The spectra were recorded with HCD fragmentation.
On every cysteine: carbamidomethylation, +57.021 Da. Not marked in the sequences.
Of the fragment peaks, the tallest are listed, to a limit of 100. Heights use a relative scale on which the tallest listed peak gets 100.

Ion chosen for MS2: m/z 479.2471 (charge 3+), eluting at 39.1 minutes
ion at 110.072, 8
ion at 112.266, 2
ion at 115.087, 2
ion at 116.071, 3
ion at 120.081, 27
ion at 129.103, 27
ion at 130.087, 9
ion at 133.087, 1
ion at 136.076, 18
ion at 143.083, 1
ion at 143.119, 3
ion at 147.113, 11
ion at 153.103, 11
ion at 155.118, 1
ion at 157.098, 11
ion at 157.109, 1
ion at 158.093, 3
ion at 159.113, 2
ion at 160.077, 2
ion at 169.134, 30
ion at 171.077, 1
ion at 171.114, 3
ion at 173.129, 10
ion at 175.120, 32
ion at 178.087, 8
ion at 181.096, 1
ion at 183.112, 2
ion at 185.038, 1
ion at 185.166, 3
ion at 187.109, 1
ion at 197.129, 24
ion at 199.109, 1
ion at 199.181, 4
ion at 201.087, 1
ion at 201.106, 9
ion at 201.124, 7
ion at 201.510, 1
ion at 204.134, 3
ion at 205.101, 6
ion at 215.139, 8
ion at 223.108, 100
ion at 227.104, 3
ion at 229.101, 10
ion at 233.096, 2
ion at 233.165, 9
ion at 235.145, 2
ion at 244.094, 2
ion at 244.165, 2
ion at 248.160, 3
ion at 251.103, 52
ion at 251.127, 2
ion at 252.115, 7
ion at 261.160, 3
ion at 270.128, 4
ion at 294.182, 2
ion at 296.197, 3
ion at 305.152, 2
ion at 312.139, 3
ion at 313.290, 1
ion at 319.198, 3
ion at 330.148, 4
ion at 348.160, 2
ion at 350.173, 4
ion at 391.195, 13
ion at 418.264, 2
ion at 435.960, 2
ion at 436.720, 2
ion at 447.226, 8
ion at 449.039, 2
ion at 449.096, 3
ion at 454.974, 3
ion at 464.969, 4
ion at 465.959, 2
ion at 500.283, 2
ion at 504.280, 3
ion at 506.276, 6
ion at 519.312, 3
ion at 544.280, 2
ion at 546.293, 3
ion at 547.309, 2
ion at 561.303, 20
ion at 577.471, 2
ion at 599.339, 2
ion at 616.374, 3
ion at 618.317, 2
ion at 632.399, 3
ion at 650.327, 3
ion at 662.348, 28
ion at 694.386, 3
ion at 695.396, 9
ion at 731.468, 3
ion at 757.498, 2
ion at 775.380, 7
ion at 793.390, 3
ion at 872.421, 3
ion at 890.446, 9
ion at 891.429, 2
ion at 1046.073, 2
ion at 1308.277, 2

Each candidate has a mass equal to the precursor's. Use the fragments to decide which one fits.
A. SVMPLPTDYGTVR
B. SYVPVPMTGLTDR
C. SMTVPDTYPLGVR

Best fit: B

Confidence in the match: 99%
Ions assigned: a2 223.108, b2 251.103, y1 175.120, internal-VP-CO 169.134, y6 662.348, internal-VP 197.129, y5 561.303, immonium Y 136.076, y3 391.195, internal-PM 229.101, internal-PM-CO 201.106, y8 890.446, internal-LT 215.139, b4 447.226, y7-H2O 775.380, internal-PMT 330.148, b3 350.173, y4 504.280, y7 793.390, b5 546.293, internal-VPV 296.197, y1-NH3 158.093, internal-GL-CO 143.119, internal-PMT-H2O 312.139, internal-GL 171.114, y8-H2O^2+ 436.720, y5-NH3 544.280, b2-H2O 233.096, internal-PVP 294.182, y1-H2O 157.109